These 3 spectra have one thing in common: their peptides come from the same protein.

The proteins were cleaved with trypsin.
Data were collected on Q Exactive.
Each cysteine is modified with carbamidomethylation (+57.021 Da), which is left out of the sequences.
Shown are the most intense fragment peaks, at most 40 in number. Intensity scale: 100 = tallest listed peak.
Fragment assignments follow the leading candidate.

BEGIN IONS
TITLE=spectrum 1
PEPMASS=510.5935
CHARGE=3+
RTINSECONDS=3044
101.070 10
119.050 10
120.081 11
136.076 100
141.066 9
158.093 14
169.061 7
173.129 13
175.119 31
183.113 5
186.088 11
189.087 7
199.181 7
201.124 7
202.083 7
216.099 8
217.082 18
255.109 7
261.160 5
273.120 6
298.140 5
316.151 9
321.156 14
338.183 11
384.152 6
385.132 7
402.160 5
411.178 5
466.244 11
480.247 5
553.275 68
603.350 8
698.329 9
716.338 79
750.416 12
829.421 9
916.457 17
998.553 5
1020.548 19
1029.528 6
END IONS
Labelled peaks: y1 +R (175.119) | y2 +Y (338.183) | y3 +Q (466.244) | y4 +S (553.275) | y5 +Y (716.338) | y6 +I (829.421) | y7 +S (916.457) | y8 +L (1029.528) | b2 +AN (186.088) | b3 +S (273.120) | b4 +E (402.160) | y2-NH3 (321.156) | y5-H2O (698.329) | b2-NH3 (169.061) | b3-H2O (255.109) | b4-H2O (384.152) | b4-NH3 (385.132) | a2 (158.093) | int(LS-CO) (173.129) | int(LS-H2O) (183.113) | int(SE-CO) (189.087) | int(LS) (201.124) | int(NS) (202.083) | int(SQ) (216.099) | int(SE) (217.082) | int(SEV-H2O) (298.140) | int(SEV) (316.151) | immonium Q (101.070) | immonium Y (136.076)
Possible peptides:
#1 ANSEVLSIYSQYR (high, 99%)

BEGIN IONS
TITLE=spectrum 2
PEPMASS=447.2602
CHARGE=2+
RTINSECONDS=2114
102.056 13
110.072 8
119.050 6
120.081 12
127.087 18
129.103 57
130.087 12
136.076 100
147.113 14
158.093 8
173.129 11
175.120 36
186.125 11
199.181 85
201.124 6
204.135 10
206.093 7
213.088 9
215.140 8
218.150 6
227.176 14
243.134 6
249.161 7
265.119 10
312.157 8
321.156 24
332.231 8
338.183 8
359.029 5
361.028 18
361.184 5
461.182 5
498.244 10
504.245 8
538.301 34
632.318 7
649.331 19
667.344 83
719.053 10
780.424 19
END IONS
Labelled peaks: y1 +R (175.120) | y2 +Y (338.183) | y4 +TV (538.301) | y5 +E (667.344) | y6 +I (780.424) | b2 +LI (227.176) | y1-NH3 (158.093) | y2-NH3 (321.156) | y5-H2O (649.331) | a2 (199.181) | int(TV-CO) (173.129) | int(TV) (201.124) | int(IE-CO) (215.140) | int(IE) (243.134) | immonium E (102.056) | immonium Y (136.076)
Possible peptides:
#1 LIETVYR (high, 98%)

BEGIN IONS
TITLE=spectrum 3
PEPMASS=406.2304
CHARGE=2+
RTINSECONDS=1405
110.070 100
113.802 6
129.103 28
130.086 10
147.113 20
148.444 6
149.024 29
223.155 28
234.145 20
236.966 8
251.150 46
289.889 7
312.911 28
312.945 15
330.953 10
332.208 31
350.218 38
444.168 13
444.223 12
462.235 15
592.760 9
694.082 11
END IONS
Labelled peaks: y1 +K (147.113) | y2 +S (234.145) | y4 +PM (462.235) | b2 +HL (251.150) | b3 +V (350.218) | y1-H2O (129.103) | y1-NH3 (130.086) | y4-H2O (444.223) | b3-H2O (332.208) | a2 (223.155) | immonium H (110.070)
Possible peptides:
#1 HLVPMSK (fairly high, 95%)

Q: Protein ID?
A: DNA-directed RNA polymerase subunit beta' (rpoC, A0AA87NRH8, Treponema medium).

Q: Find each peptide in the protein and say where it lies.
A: LIETVYR (579-585), ANSEVLSIYSQYR (632-644), HLVPMSK (1189-1195).

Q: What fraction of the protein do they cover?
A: Of the 1444 residues in the protein, the peptides cover 27, or 2%.